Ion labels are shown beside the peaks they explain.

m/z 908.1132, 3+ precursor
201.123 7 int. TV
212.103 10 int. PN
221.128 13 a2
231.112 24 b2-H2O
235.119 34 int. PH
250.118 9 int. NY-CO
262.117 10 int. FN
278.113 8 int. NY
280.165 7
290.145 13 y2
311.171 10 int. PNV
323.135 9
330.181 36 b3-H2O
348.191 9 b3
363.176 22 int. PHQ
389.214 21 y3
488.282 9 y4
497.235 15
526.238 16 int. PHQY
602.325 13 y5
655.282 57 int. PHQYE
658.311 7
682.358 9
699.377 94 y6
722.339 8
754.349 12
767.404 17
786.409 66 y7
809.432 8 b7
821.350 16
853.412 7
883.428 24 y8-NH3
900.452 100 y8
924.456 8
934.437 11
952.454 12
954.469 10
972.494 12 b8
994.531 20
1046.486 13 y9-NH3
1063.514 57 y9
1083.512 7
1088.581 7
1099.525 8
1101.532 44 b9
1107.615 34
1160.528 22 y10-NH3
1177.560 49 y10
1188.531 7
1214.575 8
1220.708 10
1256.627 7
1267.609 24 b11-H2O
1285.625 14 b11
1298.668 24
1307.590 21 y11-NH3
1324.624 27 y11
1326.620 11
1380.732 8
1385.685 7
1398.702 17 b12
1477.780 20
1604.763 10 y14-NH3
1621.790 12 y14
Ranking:
1. FTVVPHQYEPSLFNYNSPNVVDR, probability 0.99
Modifications: none; Formula: C125H180N32O37; Mass error: -0.3 ppm; Share of listed intensity explained: 74%; Cleavages seen: 15 of 22; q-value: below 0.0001

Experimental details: The origin of the sample is Schistosoma mansoni. Sample details: material: male posterior third (back end); time: adult, 45 days after mouse infection; sex: male. Digestion was done with trypsin.